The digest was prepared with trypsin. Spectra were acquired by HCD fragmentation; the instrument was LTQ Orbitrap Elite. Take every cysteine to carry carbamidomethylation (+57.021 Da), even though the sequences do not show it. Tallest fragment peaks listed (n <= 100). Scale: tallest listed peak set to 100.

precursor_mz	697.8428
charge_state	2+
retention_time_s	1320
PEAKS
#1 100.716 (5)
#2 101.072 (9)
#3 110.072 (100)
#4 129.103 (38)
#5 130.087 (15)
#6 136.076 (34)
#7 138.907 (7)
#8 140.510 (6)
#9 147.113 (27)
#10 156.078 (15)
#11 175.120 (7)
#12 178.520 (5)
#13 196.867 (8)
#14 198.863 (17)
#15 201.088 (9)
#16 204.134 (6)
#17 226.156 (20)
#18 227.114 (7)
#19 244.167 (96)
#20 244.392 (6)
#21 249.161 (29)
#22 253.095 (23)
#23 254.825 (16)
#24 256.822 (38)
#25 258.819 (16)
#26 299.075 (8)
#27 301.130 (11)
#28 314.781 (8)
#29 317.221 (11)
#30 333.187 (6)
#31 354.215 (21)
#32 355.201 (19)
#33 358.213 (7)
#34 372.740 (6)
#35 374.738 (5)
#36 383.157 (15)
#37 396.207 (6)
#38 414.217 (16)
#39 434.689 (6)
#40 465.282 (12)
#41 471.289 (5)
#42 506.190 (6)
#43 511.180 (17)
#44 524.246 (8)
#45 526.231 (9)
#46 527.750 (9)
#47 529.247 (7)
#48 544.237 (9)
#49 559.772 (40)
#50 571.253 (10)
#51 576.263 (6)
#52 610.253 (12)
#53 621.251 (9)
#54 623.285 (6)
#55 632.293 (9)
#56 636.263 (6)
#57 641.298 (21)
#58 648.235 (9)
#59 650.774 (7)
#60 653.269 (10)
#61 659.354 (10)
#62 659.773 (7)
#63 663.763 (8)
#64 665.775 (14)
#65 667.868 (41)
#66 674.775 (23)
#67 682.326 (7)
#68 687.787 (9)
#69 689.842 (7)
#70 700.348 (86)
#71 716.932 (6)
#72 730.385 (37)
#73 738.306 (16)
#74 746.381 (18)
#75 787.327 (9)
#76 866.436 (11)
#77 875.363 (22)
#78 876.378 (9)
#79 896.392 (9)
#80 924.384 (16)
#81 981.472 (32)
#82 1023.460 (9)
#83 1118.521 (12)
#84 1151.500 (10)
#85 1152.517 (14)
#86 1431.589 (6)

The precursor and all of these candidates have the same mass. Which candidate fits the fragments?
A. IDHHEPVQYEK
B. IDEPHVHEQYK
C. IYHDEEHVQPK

C = IYHDEEHVQPK.

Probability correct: 0.99
Interpreted peaks: y1 +K at 147.113, y2 +P at 244.167, y4 +VQ at 471.289, y7 +EEH at 866.436, y8 +D at 981.472, y9 +H at 1118.521, y9(2+) at 559.772, y10(2+) +Y at 641.298, b3 +IYH at 414.217, b4 +D at 529.247, b6 +EE at 787.327, b7 +H at 924.384, b8 +V at 1023.460, b9 +Q at 1151.500, b9(2+) at 576.263, y1-H2O at 129.103, y1-NH3 at 130.087, y2-H2O at 226.156, y3-H2O at 354.215, y3-NH3 at 355.201, y10-H2O(2+) at 632.293, b3-H2O at 396.207, a2 at 249.161, a7 at 896.392, int(HDEE) at 511.180, imm(Q) at 101.072, imm(H) at 110.072, imm(Y) at 136.076